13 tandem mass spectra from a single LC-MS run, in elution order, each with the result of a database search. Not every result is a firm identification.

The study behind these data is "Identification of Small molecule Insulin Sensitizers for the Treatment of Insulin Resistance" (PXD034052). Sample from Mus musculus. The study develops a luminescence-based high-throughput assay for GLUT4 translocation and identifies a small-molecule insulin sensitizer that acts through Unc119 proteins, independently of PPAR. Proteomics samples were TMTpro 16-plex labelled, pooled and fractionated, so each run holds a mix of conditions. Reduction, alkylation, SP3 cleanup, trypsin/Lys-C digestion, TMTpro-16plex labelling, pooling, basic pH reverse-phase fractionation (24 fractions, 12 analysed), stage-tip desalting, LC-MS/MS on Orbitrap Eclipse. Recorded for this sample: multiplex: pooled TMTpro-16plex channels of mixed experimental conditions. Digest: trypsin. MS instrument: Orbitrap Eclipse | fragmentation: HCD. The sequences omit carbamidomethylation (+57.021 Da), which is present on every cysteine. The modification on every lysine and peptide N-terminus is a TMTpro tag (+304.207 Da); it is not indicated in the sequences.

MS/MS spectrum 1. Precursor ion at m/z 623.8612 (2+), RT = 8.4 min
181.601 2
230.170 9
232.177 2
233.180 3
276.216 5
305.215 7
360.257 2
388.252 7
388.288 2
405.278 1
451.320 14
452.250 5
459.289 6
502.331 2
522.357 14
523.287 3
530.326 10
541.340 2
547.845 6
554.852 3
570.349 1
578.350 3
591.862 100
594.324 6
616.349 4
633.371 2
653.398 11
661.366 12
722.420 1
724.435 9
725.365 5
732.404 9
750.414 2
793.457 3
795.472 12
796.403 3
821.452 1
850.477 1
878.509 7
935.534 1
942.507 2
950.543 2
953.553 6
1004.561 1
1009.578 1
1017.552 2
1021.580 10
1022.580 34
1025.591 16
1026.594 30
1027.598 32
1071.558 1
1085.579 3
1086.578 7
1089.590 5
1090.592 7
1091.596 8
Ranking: no peptide assigned

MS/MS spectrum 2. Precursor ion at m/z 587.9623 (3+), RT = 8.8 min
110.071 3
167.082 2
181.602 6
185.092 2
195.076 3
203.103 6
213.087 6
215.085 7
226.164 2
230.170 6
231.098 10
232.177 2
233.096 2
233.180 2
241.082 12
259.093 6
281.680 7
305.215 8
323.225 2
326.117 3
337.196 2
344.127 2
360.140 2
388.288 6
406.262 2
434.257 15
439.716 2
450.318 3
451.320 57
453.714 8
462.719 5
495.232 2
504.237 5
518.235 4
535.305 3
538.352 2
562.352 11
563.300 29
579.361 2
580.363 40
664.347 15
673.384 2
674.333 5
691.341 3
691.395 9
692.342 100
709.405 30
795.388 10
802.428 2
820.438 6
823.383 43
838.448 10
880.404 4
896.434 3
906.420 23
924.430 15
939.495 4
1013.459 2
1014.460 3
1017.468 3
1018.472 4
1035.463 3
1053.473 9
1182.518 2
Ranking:
1. EEEMTEEEK: confident
Formula: C61[13C]14H122N12[15N]4O29S; Error: +0.9 ppm; Matched intensity: 85%; From protein: Transcription elongation regulator 1 (Tcerg1, Q8CGF7)
Ions assigned: 203.103 internal-TE-CO, 213.087 internal-TE-H2O, 215.085 internal-MT-H2O, 226.164 y(1)^2+, 231.098 internal-TE, 233.096 internal-MT, 241.082 internal-EE-H2O, 259.093 internal-EE, 281.680 y(2)-H2O^2+, 305.215 cleaved tag, 360.140 internal-TEE, 406.262 a(1), 434.257 b(1), 451.320 y(1), 535.305 a(2), 562.352 y(2)-H2O, 563.300 b(2), 580.363 y(2), 664.347 a(3), 674.333 b(3)-H2O, 691.395 y(3)-H2O, 692.342 b(3), 709.405 y(3), 795.388 a(4), 820.438 y(4)-H2O, 823.383 b(4), 838.448 y(4), 896.434 a(5), 906.420 b(5)-H2O, 924.430 b(5), 939.495 y(5), 1035.463 b(6)-H2O, 1053.473 b(6), 1182.518 b(7)

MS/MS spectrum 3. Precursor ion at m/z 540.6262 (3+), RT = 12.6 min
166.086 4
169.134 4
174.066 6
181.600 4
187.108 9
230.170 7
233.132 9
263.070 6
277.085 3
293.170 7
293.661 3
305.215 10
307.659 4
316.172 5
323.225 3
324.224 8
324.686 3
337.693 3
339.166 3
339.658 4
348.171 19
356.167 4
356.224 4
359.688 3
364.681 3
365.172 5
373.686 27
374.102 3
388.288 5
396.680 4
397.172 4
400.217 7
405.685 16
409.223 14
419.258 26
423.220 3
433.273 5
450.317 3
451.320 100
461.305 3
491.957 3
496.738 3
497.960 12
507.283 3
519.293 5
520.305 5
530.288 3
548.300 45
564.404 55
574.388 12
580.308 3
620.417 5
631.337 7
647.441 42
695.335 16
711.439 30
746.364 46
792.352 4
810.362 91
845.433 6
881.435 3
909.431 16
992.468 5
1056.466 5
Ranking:
1. NEM[+15.9949]DVM[+15.9949]IK: confident
Formula: C56[13C]14H120N12[15N]4O22S2; Error: +0.7 ppm; Matched intensity: 68%; From protein: Inositol monophosphatase 1 (Impa1, O55023)
Ions assigned: 263.070 internal-M[+15.9949]D, 277.085 internal-EM[+15.9949], 305.215 cleaved tag, 324.224 y(3)-CH4SO^2+, 356.224 y(3)^2+, 419.258 b(1), 451.320 y(1), 519.293 parent-CH4SO^3+, 520.305 a(2), 530.288 b(2)-H2O, 548.300 b(2), 564.404 y(2), 631.337 b(3)-CH4SO, 647.441 y(3)-CH4SO, 695.335 b(3), 711.439 y(3), 746.364 b(4)-CH4SO, 792.352 b(4)-H2O, 810.362 b(4), 845.433 b(5)-CH4SO, 881.435 a(5), 909.431 b(5), 992.468 b(6)-CH4SO, 1056.466 b(6)

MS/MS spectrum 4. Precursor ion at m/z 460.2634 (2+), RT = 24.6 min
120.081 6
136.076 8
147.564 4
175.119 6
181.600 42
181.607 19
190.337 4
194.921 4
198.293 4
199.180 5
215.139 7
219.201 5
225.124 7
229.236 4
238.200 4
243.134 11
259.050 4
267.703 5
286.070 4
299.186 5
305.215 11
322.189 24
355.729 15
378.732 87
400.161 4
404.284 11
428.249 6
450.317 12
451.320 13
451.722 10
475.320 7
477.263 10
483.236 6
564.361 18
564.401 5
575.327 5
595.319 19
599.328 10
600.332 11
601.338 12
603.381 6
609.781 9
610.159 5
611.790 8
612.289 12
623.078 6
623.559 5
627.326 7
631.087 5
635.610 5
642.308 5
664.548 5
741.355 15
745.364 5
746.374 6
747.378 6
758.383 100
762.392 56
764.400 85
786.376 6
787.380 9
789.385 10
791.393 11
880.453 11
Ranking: none found

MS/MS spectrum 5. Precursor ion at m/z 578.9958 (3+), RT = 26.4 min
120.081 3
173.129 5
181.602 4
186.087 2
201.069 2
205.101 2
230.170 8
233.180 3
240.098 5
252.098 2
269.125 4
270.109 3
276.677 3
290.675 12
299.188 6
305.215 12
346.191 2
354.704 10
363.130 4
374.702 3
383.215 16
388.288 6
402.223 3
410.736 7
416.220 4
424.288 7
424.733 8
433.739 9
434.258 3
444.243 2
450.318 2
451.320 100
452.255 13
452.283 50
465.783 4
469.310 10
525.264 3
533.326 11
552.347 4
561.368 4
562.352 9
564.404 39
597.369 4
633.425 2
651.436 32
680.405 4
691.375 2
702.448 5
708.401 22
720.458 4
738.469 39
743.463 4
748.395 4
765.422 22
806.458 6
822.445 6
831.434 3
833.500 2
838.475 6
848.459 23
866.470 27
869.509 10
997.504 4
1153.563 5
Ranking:
1. FQQGTMSSLK: confident
Formula: C64[13C]14H129N15[15N]4O22S; Error: +1.4 ppm; Matched intensity: 65%; From protein: Mevalonate kinase (Mvk, Q9R008)
Ions assigned: 120.081 Imm-F, 186.087 internal-QG, 305.215 cleaved tag, 424.288 a(1), 451.320 y(1), 452.283 b(1), 552.347 a(2), 564.404 y(2), 633.425 y(3)-H2O, 651.436 y(3), 680.405 a(3), 691.375 b(3)-NH3, 708.401 b(3), 720.458 y(4)-H2O, 738.469 y(4), 748.395 b(4)-NH3, 765.422 b(4), 838.475 a(5), 848.459 b(5)-H2O, 866.470 b(5), 869.509 y(5), 997.504 b(6), 1153.563 b(8)-H2O

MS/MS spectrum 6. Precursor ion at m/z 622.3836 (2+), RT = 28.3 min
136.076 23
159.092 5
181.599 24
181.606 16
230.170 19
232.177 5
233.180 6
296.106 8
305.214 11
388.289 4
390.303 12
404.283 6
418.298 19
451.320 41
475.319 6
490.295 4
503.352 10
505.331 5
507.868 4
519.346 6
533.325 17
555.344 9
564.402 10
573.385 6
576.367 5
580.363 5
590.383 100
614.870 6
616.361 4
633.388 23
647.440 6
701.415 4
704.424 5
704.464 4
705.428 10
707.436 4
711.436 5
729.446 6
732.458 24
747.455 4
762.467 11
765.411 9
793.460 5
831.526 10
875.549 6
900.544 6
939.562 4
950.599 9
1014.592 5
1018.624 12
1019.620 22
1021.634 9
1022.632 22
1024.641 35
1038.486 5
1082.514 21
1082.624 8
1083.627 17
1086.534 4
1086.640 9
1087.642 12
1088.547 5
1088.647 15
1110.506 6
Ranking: no peptide assigned

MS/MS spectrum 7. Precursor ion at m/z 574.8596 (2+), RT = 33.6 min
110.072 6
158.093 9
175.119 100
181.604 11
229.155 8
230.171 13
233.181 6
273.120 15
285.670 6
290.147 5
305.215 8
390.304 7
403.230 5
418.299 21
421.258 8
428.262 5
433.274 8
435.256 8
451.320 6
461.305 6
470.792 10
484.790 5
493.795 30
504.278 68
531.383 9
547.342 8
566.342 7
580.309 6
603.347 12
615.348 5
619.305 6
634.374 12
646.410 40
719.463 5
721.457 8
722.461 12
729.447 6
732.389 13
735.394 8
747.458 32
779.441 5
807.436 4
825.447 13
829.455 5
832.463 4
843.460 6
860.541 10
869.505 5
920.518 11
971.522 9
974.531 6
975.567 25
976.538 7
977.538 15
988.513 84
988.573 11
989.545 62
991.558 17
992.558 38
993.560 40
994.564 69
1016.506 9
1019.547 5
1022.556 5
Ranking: not identified

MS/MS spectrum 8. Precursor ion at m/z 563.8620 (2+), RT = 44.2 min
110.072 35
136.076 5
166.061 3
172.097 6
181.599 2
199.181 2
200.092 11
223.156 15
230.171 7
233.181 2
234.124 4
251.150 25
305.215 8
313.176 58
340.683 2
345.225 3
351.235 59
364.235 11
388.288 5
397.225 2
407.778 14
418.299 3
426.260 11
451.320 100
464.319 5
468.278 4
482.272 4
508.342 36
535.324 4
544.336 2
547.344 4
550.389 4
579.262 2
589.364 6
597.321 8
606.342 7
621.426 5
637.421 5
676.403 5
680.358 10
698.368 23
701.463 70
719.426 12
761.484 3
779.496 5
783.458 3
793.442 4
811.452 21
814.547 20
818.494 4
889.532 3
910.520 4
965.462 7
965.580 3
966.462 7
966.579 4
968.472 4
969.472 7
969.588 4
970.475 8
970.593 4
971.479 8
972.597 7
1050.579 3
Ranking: unknown

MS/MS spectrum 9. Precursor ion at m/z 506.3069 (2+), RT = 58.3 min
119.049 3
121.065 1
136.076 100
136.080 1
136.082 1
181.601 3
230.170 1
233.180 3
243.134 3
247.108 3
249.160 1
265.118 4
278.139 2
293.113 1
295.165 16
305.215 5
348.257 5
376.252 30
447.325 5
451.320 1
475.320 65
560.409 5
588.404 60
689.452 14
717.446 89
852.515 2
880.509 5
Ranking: no confident match

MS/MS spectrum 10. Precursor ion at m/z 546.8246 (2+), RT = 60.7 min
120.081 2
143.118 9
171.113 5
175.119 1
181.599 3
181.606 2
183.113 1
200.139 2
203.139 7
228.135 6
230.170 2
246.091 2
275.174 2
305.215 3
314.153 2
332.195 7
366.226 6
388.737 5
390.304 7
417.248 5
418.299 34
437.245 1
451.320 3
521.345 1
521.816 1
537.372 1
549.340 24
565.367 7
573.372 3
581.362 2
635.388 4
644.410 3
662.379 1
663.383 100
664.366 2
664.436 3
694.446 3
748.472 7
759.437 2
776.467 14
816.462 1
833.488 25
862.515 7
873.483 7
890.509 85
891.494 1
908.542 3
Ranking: unidentified

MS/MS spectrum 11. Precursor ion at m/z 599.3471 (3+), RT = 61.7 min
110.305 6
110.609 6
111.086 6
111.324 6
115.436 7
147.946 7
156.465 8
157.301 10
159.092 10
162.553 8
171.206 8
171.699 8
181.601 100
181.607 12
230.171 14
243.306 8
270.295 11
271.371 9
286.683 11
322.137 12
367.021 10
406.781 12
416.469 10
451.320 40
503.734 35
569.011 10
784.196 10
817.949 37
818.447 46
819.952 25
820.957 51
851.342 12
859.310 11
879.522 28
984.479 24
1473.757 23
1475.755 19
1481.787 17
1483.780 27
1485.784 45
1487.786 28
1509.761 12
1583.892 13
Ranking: no confident match

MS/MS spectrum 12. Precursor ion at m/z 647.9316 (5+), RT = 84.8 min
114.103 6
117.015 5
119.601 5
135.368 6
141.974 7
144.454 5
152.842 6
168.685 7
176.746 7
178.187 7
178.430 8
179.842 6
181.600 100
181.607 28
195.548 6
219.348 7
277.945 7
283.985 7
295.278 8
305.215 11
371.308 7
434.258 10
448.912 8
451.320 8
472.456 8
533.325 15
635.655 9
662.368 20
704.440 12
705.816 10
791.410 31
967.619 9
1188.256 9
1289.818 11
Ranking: unassigned

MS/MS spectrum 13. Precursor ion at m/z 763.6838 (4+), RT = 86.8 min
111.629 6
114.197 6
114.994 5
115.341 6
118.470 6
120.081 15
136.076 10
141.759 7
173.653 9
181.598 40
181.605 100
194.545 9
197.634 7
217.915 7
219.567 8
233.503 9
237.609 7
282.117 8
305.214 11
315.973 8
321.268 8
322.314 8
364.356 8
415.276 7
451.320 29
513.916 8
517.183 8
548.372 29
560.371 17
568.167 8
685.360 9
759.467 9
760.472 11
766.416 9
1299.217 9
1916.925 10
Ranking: none found